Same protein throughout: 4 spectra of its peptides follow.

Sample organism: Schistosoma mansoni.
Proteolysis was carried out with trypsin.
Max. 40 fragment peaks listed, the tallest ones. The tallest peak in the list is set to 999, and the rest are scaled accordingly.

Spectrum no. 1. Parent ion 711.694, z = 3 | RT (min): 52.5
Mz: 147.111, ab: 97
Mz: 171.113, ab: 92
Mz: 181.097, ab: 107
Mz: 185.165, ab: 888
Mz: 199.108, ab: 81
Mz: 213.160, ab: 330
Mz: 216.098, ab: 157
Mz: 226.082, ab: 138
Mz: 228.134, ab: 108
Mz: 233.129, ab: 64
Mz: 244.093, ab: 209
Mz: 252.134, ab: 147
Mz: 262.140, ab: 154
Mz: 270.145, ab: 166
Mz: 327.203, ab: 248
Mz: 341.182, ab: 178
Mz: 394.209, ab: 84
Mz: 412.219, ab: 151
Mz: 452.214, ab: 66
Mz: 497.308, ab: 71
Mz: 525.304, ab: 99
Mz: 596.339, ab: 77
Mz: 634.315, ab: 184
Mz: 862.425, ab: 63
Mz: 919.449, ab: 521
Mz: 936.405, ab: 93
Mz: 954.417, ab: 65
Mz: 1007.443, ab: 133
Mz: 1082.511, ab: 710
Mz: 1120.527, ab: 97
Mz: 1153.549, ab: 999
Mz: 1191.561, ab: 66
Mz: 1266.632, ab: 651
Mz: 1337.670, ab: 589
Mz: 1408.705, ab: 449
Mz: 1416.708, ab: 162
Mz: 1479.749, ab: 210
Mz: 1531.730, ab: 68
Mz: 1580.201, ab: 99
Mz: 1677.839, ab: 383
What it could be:
#1 VINEPTAAALAYGLDRTDDK: 0.90
Annotated peaks: y1 = 147.11, y2 = 262.14, y5 = 634.32, y7 = 862.43, y8 = 919.45, y9 = 1082.51, y10 = 1153.55, y11 = 1266.63, y12 = 1337.67, y13 = 1408.71, y14 = 1479.75, y16 = 1677.84, b2 = 213.16, b3 = 327.20, a2 = 185.17, internal-GL = 171.11, internal-PT-H2O = 181.10, internal-PT = 199.11, internal-NE-CO = 216.10, internal-NE-H2O = 226.08, internal-IN = 228.13, internal-NE = 244.09, internal-PTA-H2O = 252.13, internal-PTA = 270.15, internal-PTAA = 341.18, internal-PTAAA = 412.22, internal-PTAAAL = 525.30

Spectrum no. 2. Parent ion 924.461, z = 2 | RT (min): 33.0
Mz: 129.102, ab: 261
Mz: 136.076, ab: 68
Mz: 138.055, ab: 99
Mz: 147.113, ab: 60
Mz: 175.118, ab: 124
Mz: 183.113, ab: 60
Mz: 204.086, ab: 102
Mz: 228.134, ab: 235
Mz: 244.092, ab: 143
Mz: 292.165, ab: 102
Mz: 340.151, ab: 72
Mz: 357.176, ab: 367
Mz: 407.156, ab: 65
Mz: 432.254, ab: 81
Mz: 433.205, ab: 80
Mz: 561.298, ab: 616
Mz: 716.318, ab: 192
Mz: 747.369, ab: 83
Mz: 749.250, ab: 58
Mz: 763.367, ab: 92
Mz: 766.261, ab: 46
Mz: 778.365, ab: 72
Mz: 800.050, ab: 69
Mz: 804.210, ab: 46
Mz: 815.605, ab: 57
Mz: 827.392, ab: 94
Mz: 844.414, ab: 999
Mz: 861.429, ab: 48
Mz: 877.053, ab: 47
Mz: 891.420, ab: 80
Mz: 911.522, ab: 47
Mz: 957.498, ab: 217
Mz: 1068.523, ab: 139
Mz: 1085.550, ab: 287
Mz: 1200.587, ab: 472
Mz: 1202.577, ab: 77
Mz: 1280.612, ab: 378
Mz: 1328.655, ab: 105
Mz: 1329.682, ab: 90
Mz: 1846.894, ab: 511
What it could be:
#1 INEYKDQLPADEREK: 0.99
Annotated peaks: y1 = 147.11, y3 = 432.25, y4 = 561.30, y6 = 747.37, y7 = 844.41, y8 = 957.50, y9 = 1085.55, y10 = 1200.59, b2 = 228.13, b3 = 357.18, b6 = 763.37, b7 = 891.42, y1-H2O = 129.10, y7-NH3 = 827.39, y9-NH3 = 1068.52, b3-NH3 = 340.15, b13-NH3++ = 778.37, internal-NE = 244.09, internal-YK = 292.17, internal-NEY = 407.16, imm. Y = 136.08

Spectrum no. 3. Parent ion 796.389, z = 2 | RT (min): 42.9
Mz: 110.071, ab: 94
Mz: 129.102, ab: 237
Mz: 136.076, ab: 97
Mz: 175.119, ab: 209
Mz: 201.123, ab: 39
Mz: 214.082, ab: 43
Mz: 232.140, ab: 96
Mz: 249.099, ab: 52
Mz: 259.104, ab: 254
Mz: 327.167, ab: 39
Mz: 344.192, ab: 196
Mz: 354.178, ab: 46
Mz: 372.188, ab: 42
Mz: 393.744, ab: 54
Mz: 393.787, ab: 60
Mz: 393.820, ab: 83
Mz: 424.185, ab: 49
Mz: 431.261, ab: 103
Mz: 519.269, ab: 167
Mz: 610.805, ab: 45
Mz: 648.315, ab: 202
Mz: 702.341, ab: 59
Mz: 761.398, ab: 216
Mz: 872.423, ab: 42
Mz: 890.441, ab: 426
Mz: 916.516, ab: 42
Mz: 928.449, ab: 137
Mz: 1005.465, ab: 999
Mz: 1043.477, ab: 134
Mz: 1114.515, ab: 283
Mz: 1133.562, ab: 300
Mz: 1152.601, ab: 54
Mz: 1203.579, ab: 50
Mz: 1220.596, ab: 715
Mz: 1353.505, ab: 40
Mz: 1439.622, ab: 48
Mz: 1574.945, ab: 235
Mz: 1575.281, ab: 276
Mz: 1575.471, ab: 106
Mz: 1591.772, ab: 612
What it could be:
#1 SGGGLSKDEIENMVR: 0.99
Annotated peaks: y1 = 175.12, y4 = 519.27, y5 = 648.32, y6 = 761.40, y7 = 890.44, y8 = 1005.47, y9 = 1133.56, y10 = 1220.60, y10++ = 610.81, b4 = 259.10, b5 = 372.19, b8 = 702.34, y7-H2O = 872.42, b5-H2O = 354.18, a5 = 344.19, precursor = 1591.77, internal-LS = 201.12

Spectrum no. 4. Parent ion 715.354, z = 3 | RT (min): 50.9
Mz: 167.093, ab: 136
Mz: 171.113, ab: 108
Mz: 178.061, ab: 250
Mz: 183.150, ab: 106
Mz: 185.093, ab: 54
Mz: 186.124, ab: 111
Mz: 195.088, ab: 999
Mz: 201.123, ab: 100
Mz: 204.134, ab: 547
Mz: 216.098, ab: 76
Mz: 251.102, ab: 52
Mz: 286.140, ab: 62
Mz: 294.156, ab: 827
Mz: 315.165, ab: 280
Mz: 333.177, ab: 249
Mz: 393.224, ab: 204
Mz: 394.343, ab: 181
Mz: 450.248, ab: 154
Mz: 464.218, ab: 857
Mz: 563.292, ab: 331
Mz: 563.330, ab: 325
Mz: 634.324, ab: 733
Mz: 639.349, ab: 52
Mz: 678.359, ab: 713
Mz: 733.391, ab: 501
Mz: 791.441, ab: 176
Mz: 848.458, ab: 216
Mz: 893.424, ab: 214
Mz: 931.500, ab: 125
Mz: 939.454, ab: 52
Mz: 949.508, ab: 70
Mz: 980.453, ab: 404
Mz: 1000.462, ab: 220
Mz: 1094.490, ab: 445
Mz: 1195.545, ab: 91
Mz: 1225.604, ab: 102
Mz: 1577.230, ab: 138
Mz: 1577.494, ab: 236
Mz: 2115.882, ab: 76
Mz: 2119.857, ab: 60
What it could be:
#1 GHVVGIDLGTTNSC(cam)VAVMEGK: 0.99
Annotated peaks: y2 = 204.13, y3 = 333.18, y3++ = 167.09, y4 = 464.22, y5 = 563.29, y6 = 634.32, y7 = 733.39, y8 = 893.42, y9 = 980.45, y10 = 1094.49, y11 = 1195.55, b2 = 195.09, b3 = 294.16, b4 = 393.22, b5 = 450.25, b6 = 563.33, b7 = 678.36, b8 = 791.44, b9 = 848.46, b10 = 949.51, y2-H2O = 186.12, y3-H2O = 315.17, b10-H2O = 931.50, internal-GI = 171.11, internal-TN = 216.10, internal-GID = 286.14

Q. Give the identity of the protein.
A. Putative heat shock protein 70 (Hsp70) (A0A3Q0KK62).

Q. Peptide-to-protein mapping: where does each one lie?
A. GHVVGIDLGTTNSCVAVMEGK (30-50), VINEPTAAALAYGLDRTDDK (196-215), SGGGLSKDEIENMVR (526-540), INEYKDQLPADEREK (573-587).

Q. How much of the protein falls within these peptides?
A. They cover 71 of 653 residues (11%).